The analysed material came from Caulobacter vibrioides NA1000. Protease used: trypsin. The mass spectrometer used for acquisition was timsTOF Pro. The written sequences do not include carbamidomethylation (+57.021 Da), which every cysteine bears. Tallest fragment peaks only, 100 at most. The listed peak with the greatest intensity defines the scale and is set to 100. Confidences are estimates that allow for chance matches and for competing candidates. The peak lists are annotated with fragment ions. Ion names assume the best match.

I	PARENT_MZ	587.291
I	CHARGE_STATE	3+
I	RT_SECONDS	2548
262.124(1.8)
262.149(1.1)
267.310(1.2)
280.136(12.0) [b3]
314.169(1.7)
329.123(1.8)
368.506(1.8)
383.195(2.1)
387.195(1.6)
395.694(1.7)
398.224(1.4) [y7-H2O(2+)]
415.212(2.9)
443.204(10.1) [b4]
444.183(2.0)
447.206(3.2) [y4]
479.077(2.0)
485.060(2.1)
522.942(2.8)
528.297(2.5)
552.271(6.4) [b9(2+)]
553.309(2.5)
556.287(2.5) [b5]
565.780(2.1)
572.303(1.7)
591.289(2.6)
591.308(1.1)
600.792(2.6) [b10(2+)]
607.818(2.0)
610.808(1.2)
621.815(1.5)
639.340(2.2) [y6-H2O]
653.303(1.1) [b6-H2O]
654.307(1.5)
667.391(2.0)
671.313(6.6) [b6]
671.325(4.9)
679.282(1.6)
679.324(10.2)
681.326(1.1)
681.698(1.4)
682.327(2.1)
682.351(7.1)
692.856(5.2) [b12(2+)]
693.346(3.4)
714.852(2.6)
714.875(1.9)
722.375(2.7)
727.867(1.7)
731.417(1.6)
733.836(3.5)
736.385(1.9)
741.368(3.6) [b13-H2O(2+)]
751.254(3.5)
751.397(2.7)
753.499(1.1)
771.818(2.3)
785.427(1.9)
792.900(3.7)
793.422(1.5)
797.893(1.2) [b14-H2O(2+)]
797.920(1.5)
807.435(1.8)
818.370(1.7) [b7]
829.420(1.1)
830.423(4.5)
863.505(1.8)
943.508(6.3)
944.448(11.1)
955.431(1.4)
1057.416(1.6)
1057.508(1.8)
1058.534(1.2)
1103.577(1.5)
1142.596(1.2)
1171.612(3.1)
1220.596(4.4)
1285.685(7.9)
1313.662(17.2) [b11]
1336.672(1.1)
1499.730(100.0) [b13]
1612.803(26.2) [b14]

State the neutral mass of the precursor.
The calculation (m/z − 1.00728) × 3 returns 1758.851 Da.

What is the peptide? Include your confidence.
* AAHYLDFERPIADLE	0.99